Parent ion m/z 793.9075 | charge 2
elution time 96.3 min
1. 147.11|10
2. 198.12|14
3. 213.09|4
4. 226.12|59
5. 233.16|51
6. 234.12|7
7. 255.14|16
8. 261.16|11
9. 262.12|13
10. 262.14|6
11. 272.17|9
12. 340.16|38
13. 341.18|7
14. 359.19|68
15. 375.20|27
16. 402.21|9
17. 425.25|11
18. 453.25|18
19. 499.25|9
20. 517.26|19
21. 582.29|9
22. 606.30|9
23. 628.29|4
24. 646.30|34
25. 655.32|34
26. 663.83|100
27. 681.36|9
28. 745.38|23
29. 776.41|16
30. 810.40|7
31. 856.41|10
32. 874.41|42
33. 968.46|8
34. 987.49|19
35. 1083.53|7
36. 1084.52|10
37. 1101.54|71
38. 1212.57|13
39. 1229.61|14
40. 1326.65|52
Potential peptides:
- FLPQNIEVEGTPDK (99%)
Mods: none | Formula: C71H111N17O24 | Calculated monoisotopic mass: 1585.7988 Da | Matched intensity: 86% | Cleavages seen: 11 of 13 | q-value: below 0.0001 | Protein: 2Fe-2S ferredoxin-type domain-containing protein (B9G79_12800, A0A1Z3NA78) | Location: 5-18 | Order taken from the database: F1-L2, G10-T11
Explained peaks: y1 (147.11); internal-PQ-CO (198.12); internal-PD (213.09); internal-PQ (226.12); a2 (233.16); b2 (261.16); y2 (262.14); internal-PQN (340.16); y3-H2O (341.18); y3 (359.19); internal-LPQN (453.25); y5-H2O (499.25); y5 (517.26); internal-PQNIE (582.29); y11-H2O 2+ (606.30); y6-H2O (628.29); y6 (646.30); y12-NH3 2+ (655.32); y12 2+ (663.83); internal-PQNIEV (681.36); y7 (745.38); y8-H2O (856.41); y8 (874.41); y9 (987.49); y10-H2O (1083.53); y10-NH3 (1084.52); y10 (1101.54); y11-NH3 (1212.57); y11 (1229.61); y12 (1326.65)

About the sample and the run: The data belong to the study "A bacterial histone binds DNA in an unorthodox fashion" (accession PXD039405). Sample details: organism: Bdellovibrio bacteriovorus; material: cells; extract: whole cell extract; method: Q Exactive, HCD, 120 min gradient. Proteins were digested with trypsin. Fragmented using HCD.